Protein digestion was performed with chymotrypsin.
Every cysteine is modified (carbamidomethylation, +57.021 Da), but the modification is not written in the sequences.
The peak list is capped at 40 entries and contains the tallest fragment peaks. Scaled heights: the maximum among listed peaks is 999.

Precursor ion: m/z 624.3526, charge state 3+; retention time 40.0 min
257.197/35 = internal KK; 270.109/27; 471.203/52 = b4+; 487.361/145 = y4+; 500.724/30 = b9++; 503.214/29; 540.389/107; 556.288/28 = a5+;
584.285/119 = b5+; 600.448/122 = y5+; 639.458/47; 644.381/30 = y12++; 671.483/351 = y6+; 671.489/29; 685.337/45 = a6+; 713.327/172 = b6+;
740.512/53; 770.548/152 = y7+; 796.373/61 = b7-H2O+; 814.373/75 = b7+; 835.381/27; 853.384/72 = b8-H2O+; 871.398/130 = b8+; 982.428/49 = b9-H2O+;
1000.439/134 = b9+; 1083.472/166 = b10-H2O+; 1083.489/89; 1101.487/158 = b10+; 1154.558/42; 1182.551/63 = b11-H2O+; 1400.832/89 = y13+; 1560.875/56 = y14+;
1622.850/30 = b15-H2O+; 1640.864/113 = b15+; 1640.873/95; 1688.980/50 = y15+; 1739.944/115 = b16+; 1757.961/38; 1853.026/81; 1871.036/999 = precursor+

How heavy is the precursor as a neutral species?
1870.036 Da. Working: subtract the proton mass 1.00728 from the m/z, then multiply by 3.

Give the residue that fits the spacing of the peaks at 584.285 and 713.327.
The residue mass of glutamate (E) is 129.043, which matches the gap of 129.042.

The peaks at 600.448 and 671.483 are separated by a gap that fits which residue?
The spacing of 71.035 matches alanine (A), whose residue mass is 71.037.

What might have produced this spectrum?
[-17.0265]-QAKCLETGETVAIKKVL
Match confidence: 99%

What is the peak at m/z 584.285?
For m/z 584.285, the assignment is b5+: the first 5 residues (QAKCL), charge 1+.

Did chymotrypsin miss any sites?
1 (after L5).

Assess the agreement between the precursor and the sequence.
Calculated m/z 624.3484 implies an error of +6.7 ppm.